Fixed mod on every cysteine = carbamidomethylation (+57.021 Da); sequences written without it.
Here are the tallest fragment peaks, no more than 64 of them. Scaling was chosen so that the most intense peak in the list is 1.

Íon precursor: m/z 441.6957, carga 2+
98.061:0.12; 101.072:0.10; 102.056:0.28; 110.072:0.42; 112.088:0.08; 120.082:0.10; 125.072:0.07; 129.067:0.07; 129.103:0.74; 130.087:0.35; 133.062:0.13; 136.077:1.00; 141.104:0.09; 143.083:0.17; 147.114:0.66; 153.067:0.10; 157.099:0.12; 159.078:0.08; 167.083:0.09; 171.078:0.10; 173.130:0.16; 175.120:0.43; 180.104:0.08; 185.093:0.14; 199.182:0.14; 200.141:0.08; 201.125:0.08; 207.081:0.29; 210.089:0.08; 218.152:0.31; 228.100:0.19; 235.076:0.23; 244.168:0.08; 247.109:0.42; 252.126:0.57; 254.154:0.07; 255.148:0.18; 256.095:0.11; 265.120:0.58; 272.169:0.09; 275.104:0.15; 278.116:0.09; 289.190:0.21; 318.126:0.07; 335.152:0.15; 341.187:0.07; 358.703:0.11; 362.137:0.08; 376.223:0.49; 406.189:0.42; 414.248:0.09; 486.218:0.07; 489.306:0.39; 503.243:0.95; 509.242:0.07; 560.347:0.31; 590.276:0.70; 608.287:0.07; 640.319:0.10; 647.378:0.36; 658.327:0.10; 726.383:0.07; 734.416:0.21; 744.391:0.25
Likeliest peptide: EYSPACR (99%)
Molecular formula: C36H55N11O13S | Theoretical neutral mass: 881.3702 Da | Precursor mass error: +7.6 ppm | Matched intensity: 38% | Backbone bonds with an ion: 5 of 6 | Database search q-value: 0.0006
Explained peaks:
| m/z | ion |
|---|---|
| 175.12 | y1 |
| 335.15 | y2 |
| 406.19 | y3 |
| 503.24 | y4 |
| 252.13 | y4²⁺ |
| 590.28 | y5 |
| 318.13 | y2-NH3 |
| 486.22 | y4-NH3 |
| 275.10 | b2-H2O |
| 362.14 | b3-H2O |
| 102.06 | a1 |
| 265.12 | a2 |
| 112.09 | immonium R-NH3 |
| 136.08 | immonium Y |
Likely also present: M[+15.9949]SSALSAAK, 2+, precursor 441.23. Ions: y1 147.11, y2 218.15, b2 235.08, y3 289.19, y4 376.22, y5 489.31, y6 560.35, y7 647.38

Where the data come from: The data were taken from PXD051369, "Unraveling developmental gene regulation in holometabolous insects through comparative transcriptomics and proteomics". The sample material stems from Bombyx mori. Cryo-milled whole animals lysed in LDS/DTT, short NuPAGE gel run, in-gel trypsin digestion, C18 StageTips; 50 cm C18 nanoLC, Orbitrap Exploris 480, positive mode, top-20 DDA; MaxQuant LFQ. Sample conditions: material: whole animal; time: egg, freshly laid (white); stage: egg. Digestion of the proteins employed trypsin. Fragment spectra were generated by HCD and measured on Orbitrap Exploris 480.